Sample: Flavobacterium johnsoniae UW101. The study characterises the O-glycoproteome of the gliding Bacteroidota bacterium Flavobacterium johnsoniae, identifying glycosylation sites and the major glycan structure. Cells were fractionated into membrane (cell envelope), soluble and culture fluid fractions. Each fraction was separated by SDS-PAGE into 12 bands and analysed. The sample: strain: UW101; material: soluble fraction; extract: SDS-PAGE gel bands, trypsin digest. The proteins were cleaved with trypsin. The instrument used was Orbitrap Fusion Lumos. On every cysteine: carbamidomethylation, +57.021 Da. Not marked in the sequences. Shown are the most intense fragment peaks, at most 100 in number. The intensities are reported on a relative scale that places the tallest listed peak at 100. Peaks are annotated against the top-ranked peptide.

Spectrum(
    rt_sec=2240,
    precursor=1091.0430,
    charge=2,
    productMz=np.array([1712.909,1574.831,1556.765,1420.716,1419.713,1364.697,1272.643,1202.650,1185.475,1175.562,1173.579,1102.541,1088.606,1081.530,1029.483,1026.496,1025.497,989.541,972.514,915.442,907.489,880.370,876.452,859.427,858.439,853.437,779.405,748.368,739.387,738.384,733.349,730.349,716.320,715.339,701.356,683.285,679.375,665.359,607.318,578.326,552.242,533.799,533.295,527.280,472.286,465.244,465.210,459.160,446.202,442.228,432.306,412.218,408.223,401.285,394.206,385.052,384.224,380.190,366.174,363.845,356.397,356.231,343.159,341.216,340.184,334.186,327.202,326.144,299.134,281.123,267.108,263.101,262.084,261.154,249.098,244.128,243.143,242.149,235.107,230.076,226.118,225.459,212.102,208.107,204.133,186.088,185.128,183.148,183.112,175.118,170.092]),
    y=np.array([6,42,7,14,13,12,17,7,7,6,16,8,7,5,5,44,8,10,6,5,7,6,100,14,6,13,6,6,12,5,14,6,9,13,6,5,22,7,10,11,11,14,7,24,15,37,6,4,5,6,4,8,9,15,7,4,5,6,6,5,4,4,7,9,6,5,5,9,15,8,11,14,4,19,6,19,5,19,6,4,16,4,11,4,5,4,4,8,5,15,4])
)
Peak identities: {"876.452": "y8", "465.244": "y4", "261.154": "y2", "244.128": "y2-NH3", "299.134": "int. PNS", "733.349": "b6", "263.101": "b2", "859.427": "y8-NH3", "715.339": "b6-H2O", "578.326": "y5", "989.541": "y9", "716.320": "b6-NH3", "408.223": "y3", "412.218": "int. IPNS", "281.123": "int. PNS-H2O", "665.359": "y6", "1202.650": "y11", "1088.606": "y10", "235.107": "a2", "972.514": "y9-NH3", "858.439": "y8-H2O", "779.405": "y7", "243.143": "y2-H2O", "327.202": "int. NVI"}
Candidate: FDLDKNM(ox)VNVIPNSIGFNK (confidence 0.99)
Modified residues: oxidation on M7 | Calculated mass: 2180.0936 Da | Precursor error: -10.1 ppm | Bonds covered: 12 of 18 | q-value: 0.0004 | Protein match: Candidate alpha-glycosyltransferase Glycosyltransferase family 4 (Fjoh_0340, A5FN35) | Protein positions: 155-173 | Taxon: Flavobacterium johnsoniae | Residues whose order the peaks leave open: F1-D2, L3-N6, M7-V8, N18-K19
Likely interfering peptide: IQVEHPITEQVIDYDLIR (2+), giving y1 175.118, b2 242.149, b3 341.216, y3 401.285, b5 607.318, y5 679.375, y7 907.489, y11 1364.697, y13 1574.831